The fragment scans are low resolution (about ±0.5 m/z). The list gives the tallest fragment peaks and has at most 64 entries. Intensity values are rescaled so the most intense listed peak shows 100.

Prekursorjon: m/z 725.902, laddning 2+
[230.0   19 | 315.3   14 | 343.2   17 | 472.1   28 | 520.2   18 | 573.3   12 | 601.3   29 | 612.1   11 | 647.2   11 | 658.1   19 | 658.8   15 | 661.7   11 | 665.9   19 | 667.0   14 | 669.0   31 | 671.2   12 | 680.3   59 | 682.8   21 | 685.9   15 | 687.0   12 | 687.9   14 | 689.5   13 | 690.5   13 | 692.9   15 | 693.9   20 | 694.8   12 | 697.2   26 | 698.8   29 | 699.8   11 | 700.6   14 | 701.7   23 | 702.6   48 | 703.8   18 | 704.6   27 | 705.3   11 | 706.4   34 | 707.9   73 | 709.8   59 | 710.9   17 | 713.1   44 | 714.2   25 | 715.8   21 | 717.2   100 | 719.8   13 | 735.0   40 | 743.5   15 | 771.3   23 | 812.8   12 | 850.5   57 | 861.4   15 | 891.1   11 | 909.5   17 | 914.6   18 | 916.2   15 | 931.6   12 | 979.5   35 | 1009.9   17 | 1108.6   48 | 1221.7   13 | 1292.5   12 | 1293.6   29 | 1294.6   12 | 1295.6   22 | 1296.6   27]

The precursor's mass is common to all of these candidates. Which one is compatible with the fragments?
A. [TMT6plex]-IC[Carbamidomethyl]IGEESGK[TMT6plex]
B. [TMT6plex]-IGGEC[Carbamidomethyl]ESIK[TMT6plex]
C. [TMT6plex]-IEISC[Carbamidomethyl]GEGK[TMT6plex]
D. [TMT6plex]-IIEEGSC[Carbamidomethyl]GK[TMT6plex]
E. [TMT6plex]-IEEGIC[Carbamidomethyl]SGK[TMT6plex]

E fits best.

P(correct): 0.99
Peak annotations:
315.3 a1
343.2 b1
472.1 b2
520.2 y3
573.3 a3
601.3 b3
680.3 y4
717.2 parent-H2O(2+)
771.3 b5
850.5 y6
931.6 b6
979.5 y7
1108.6 y8